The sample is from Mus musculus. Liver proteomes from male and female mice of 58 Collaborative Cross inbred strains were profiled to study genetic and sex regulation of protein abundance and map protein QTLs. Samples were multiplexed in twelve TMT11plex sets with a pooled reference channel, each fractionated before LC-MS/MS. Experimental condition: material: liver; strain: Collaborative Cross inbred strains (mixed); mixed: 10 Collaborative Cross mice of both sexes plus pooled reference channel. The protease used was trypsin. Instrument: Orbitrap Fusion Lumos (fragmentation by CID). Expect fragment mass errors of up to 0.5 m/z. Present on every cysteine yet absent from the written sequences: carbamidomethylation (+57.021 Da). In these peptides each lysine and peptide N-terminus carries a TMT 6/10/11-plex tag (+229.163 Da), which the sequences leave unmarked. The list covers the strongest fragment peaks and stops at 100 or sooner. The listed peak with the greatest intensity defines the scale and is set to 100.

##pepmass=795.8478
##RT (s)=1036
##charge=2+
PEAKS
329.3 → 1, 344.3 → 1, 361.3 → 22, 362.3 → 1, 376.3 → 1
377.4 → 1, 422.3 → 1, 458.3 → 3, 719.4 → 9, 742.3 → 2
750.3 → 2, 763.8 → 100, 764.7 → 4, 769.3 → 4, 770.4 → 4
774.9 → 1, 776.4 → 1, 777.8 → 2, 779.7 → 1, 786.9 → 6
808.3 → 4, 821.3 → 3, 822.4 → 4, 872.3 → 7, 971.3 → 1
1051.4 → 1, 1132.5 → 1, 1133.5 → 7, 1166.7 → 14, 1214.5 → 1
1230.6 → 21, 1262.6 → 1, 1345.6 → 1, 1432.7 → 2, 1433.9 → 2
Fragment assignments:
y2: 361.3
y6: 719.4
b5: 872.3
b9: 1230.6
y3-H2O: 458.3
prec-H2O²⁺: 786.9
y2+i: 362.3
Proposed sequence: M[Oxidation]YGCDVGSDWR
Conf.: high, 99%
Lower-ranked matches: nothing close
Molecular formula: C64[13C]4H100N17[15N]O22S2
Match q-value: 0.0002
Measured neutral mass: 1589.681 Da
Order not fixed by the main ion series: M1-D5, V6-D9, W10-R11